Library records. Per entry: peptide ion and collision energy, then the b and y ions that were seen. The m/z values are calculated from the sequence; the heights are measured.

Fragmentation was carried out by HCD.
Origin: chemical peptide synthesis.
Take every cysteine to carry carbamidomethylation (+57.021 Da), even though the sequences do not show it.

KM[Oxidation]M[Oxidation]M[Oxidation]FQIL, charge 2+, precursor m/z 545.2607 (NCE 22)
mz:132.102 int:13 <y1>
mz:245.186 int:37 <y2>
mz:276.138 int:4 <b2>
mz:285.608 int:1 <b4(2+)>
mz:359.142 int:5 <b5(2+)>
mz:373.245 int:3 <y3>
mz:423.171 int:100 <b6(2+)>
mz:423.173 int:100 <b3>
mz:479.713 int:72 <b7(2+)>
mz:570.208 int:9 <b4>
mz:717.277 int:12 <b5>
mz:845.335 int:95 <b6>
mz:958.419 int:20 <b7>

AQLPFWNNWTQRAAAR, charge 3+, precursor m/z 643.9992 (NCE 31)
mz:175.119 int:3 <y1>
mz:200.103 int:33 <b2>
mz:313.187 int:5 <b3>
mz:480.262 int:1 <y8(2+)>
mz:537.284 int:1 <y9(2+)>
mz:594.305 int:6 <y10(2+)>
mz:687.345 int:16 <y11(2+)>
mz:760.879 int:12 <y12(2+)>
mz:809.405 int:100 <y13(2+)>
mz:865.947 int:21 <y14(2+)>

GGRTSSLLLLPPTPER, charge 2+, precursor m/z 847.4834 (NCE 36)
mz:175.119 int:62 <y1>
mz:271.151 int:18 <b3>
mz:401.214 int:17 <y3>
mz:546.263 int:4 <b6>
mz:599.315 int:6 <y5>
mz:659.347 int:6 <b7>
mz:696.367 int:100 <y6>
mz:772.431 int:17 <b8>
mz:809.452 int:18 <y7>
mz:885.515 int:34 <b9>
mz:922.536 int:21 <y8>
mz:998.599 int:58 <b10>
mz:1035.620 int:15 <y9>
mz:1148.704 int:7 <y10>
mz:1235.736 int:4 <y11>
mz:1322.768 int:7 <y12>
mz:1423.816 int:13 <y13>
mz:1519.848 int:4 <b15>

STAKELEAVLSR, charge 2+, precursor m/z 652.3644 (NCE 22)
mz:175.119 int:5 <y1>
mz:189.087 int:4 <b2>
mz:260.124 int:2 <b3>
mz:262.151 int:15 <y2>
mz:375.235 int:23 <y3>
mz:388.219 int:21 <b4>
mz:474.303 int:14 <y4>
mz:517.262 int:39 <b5>
mz:522.806 int:58 <y9(2+)>
mz:545.341 int:40 <y5>
mz:558.325 int:75 <y10(2+)>
mz:608.848 int:10 <y11(2+)>
mz:630.346 int:40 <b6>
mz:674.383 int:46 <y6>
mz:759.388 int:22 <b7>
mz:787.467 int:65 <y7>
mz:830.425 int:9 <b8>
mz:916.510 int:100 <y8>
mz:929.494 int:11 <b9>
mz:1042.578 int:11 <b10>
mz:1044.605 int:14 <y9>
mz:1115.642 int:11 <y10>
mz:1129.610 int:5 <b11>

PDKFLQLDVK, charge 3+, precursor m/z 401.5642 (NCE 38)
mz:147.113 int:100 <y1>
mz:213.087 int:14 <b2>
mz:246.181 int:81 <y2>
mz:341.182 int:16 <b3>
mz:361.208 int:20 <y3>
mz:474.292 int:16 <y4>
mz:488.250 int:23 <b4>
mz:601.334 int:5 <b5>
mz:602.351 int:9 <y5>
mz:715.435 int:7 <y6>
mz:862.503 int:5 <y7>

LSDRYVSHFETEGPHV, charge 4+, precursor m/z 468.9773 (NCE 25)
mz:118.086 int:1 <y1>
mz:201.123 int:1 <b2>
mz:205.113 int:1 <y4(2+)>
mz:255.145 int:1 <y2>
mz:320.158 int:1 <y6(2+)>
mz:320.163 int:1 <b8(3+)>
mz:352.198 int:1 <y3>
mz:409.219 int:5 <y4>
mz:412.200 int:1 <b10(3+)>
mz:458.214 int:1 <y8(2+)>
mz:479.741 int:2 <b8(2+)>
mz:488.897 int:1 <b12(3+)>
mz:519.920 int:1 <y13(3+)>
mz:526.743 int:1 <y9(2+)>
mz:538.262 int:1 <y5>
mz:553.275 int:1 <b9(2+)>
mz:558.262 int:11 <y14(3+)>
mz:570.259 int:2 <y10(2+)>
mz:585.941 int:1 <b15(3+)>
mz:587.273 int:100 <y15(3+)>
mz:617.796 int:2 <b10(2+)>
mz:619.794 int:1 <y11(2+)>
mz:635.315 int:1 <b5>
mz:639.310 int:4 <y6>
mz:668.320 int:1 <b11(2+)>
mz:701.325 int:1 <y12(2+)>
mz:732.841 int:1 <b12(2+)>
mz:734.383 int:1 <b6>
mz:761.352 int:1 <b13(2+)>
mz:768.352 int:3 <y7>
mz:821.415 int:1 <b7>
mz:915.421 int:2 <y8>

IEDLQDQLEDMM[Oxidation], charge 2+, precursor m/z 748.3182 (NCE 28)
mz:166.053 int:100 <y1>
mz:243.134 int:11 <b2>
mz:297.094 int:34 <y2>
mz:358.161 int:33 <b3>
mz:412.121 int:16 <y3>
mz:471.245 int:9 <b4>
mz:541.163 int:10 <y4>
mz:654.247 int:18 <y5>
mz:714.330 int:13 <b6>
mz:842.389 int:15 <b7>
mz:897.333 int:4 <y7>
mz:955.473 int:10 <b8>
mz:1199.543 int:15 <b10>

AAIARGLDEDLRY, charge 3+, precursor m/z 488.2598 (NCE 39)
mz:143.081 int:20 <b2>
mz:182.081 int:5 <y1>
mz:256.166 int:2 <b3>
mz:327.208 int:1 <b7(2+)>
mz:338.182 int:6 <y2>
mz:348.172 int:1 <y5(2+)>
mz:451.266 int:100 <y3>
mz:540.325 int:2 <b6>
mz:566.293 int:10 <y4>
mz:568.788 int:3 <y9(2+)>
mz:604.307 int:29 <y10(2+)>
mz:653.409 int:1 <b7>
mz:660.849 int:33 <y11(2+)>
mz:695.336 int:11 <y5>
mz:696.367 int:15 <y12(2+)>
mz:768.436 int:2 <b8>
mz:810.363 int:6 <y6>
mz:923.447 int:1 <y7>
mz:980.468 int:7 <y8>

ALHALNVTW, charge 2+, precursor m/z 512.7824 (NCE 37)
mz:185.128 int:3 <b2>
mz:205.097 int:100 <y1>
mz:306.145 int:42 <y2>
mz:310.679 int:2 <b6(2+)>
mz:322.187 int:95 <b3>
mz:393.224 int:83 <b4>
mz:506.309 int:50 <b5>
mz:620.352 int:81 <b6>
mz:719.420 int:36 <b7>
mz:820.468 int:2 <b8>